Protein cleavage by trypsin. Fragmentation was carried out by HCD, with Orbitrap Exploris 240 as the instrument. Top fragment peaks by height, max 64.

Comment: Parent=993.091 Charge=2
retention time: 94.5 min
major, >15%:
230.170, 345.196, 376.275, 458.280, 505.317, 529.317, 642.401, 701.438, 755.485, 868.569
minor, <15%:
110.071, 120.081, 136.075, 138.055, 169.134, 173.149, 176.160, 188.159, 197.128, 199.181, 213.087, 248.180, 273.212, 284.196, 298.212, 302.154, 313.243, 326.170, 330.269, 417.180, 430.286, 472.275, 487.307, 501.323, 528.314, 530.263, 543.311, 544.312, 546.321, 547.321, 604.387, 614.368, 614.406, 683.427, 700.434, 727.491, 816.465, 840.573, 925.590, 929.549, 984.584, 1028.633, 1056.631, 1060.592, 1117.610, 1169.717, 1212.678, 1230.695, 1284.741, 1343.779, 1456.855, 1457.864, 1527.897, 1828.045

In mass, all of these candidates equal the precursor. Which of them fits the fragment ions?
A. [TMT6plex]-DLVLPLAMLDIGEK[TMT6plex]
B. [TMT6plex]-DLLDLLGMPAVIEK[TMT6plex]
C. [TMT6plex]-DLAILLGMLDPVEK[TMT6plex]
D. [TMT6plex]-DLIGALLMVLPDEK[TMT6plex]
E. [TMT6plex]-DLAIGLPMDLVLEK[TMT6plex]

C, i.e. [TMT6plex]-DLAILLGMLDPVEK[TMT6plex]. Matched b and y ions: 5 for A, 5 for B, 22 for C, 9 for D and 9 for E.

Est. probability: 0.99
Peak labels:
internal-PV-CO	169.134
internal-PV	197.128
internal-DP	213.087
tag ion	230.170
internal-LLG	284.196
internal-LAI	298.212
internal-LGM	302.154
internal-LDP	326.170
b1	345.196
y1	376.275
internal-GMLD	417.180
a2	430.286
b2	458.280
y2-H2O	487.307
a3	501.323
y2	505.317
b3	529.317
y3	604.387
a4	614.406
b4	642.401
y4-H2O	683.427
y4	701.438
a5	727.491
b5	755.485
y5	816.465
a6	840.573
b6	868.569
b7	925.590
y6	929.549
prec-NH3^2+	984.584
a8	1028.633
b8	1056.631
y7	1060.592
y8	1117.610
b9	1169.717
y9-H2O	1212.678
y9	1230.695
b10	1284.741
y10	1343.779
y11	1456.855
y11 isotope	1457.864
y12	1527.897